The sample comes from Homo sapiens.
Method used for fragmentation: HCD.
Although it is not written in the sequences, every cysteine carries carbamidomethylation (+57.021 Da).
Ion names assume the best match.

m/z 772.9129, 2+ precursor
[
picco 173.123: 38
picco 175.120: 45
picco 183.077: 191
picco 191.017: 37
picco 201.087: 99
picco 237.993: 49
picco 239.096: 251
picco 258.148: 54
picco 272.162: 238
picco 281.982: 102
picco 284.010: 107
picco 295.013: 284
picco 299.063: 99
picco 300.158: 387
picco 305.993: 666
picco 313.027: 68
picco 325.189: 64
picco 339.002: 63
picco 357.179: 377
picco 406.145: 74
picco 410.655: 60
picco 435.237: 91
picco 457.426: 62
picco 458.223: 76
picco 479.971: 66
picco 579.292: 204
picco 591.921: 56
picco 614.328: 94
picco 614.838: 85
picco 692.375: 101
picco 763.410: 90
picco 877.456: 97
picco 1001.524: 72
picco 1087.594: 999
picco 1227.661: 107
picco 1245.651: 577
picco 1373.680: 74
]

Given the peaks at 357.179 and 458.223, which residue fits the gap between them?
The gap equals 101.044 and corresponds to threonine (T), which has a residue mass of 101.048.

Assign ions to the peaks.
[(175.120, "y1+"), (435.237, "y3+"), (579.292, "y5+"), (692.375, "y6+"), (763.410, "y7+"), (877.456, "y8+"), (1087.594, "y10+"), (1245.651, "y12+"), (201.087, "b2+"), (300.158, "b3+"), (357.179, "b4+"), (458.223, "b5+"), (1227.661, "y12-H2O+"), (614.328, "y12-H2O++"), (183.077, "b2-H2O+"), (272.162, "a3+"), (258.148, "VGT internal"), (325.189, "PLN internal")]

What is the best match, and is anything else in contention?
(+42.01)-SAVGTPLNALGSPYR - 0.99

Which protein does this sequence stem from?
Retinoic acid receptor RXR-gamma (RXRG, P48443), residues 57 to 71.

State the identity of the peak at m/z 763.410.
The ion y7+ gives the peak at m/z 763.410; it corresponds to the last 7 residues (ALGSPYR), charge 1+.

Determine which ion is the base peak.
m/z 1087.594 represents y10+, namely the last 10 residues (PLNALGSPYR), charge 1+.

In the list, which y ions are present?
y1, y3, y5, y6, y7, y8, y10 and y12.